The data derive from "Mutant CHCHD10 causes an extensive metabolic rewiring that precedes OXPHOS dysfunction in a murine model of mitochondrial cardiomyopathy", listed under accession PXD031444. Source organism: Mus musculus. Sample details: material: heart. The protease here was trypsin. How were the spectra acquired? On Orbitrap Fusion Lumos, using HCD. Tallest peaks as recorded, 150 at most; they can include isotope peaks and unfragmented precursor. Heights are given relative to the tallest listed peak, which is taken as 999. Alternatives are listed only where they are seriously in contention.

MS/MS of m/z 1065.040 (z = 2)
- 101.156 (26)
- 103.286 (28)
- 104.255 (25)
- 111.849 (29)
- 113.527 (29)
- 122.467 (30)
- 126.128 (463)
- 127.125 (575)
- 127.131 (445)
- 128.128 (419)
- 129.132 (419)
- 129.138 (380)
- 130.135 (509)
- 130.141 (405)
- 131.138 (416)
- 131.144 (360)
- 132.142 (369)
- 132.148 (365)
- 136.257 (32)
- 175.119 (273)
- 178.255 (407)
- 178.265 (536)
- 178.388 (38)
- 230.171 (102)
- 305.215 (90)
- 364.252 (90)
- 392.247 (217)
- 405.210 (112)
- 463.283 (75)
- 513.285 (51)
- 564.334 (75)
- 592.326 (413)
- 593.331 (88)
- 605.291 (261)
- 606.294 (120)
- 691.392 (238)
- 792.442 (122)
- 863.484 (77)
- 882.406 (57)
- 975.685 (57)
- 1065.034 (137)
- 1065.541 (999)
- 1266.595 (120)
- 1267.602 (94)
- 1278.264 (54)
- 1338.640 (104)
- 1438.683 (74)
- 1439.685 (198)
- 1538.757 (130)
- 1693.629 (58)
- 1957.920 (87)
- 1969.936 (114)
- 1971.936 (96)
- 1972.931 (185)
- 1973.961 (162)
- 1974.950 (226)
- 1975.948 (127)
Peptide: (+304.21)-SAEVTAGSAAVFEAETER, very strong, 99%
Molecular formula: C84[13C]7H146N22[15N]2O34
Calculated monoisotopic mass: 2128.0609 Da
Matched intensity: 66%
Cleavages seen: 9 of 17
Observed mass: 2128.065 Da
Order taken from the database: G7-E13, A14-E15, T16-E17
Peak annotations: 126.128 tag reporter, 127.125 tag reporter, 127.131 tag reporter, 128.128 tag reporter, 129.132 tag reporter, 129.138 tag reporter, 130.135 tag reporter, 130.141 tag reporter, 131.138 tag reporter, 131.144 tag reporter, 132.142 tag reporter, 132.148 tag reporter, 175.119 y1, 305.215 tag ion, 364.252 a1, 392.247 b1, 405.210 y3, 463.283 b2, 564.334 a3, 592.326 b3, 593.331 b3 13C, 605.291 y5, 606.294 y5 13C, 691.392 b4, 792.442 b5, 863.484 b6, 1065.034 parent 2+, 1266.595 y12, 1267.602 y12 13C, 1438.683 y14